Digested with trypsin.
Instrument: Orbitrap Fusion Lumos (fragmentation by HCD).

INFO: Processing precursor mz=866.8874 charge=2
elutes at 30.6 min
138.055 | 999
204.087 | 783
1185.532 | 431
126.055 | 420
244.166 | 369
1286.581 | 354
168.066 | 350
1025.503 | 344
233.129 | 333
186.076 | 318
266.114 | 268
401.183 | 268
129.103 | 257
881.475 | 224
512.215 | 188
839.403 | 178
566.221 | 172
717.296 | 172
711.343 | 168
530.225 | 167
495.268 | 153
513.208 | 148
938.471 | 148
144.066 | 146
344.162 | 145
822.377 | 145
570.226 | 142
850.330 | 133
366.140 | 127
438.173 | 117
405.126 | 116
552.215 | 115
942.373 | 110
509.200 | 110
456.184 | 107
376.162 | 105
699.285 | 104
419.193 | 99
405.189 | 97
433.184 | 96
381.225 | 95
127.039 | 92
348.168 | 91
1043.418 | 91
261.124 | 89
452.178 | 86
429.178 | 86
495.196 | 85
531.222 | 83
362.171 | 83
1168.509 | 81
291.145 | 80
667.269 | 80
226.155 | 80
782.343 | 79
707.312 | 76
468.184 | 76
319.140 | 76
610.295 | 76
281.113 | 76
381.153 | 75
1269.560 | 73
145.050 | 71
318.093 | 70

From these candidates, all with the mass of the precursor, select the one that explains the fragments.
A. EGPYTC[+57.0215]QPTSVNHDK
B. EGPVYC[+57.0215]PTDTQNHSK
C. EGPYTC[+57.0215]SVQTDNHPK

C.

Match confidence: near certain, 99%
Annotation: y1-H2O = 129.103, y2-H2O = 226.155, y2 = 244.166, b3-H2O = 266.114, int(PYT-H2O) = 344.162, int(PYT) = 362.171, y3 = 381.225, int(GPYT) = 419.193, b4-H2O = 429.178, int(TDNH) = 468.184, y4 = 495.268, b5-H2O = 530.225, y5 = 610.295, y6 = 711.343, y7-NH3 = 822.377, y7 = 839.403, y8 = 938.471, y9 = 1025.503, y10-NH3 = 1168.509, y10 = 1185.532, y11-NH3 = 1269.560, y11 = 1286.581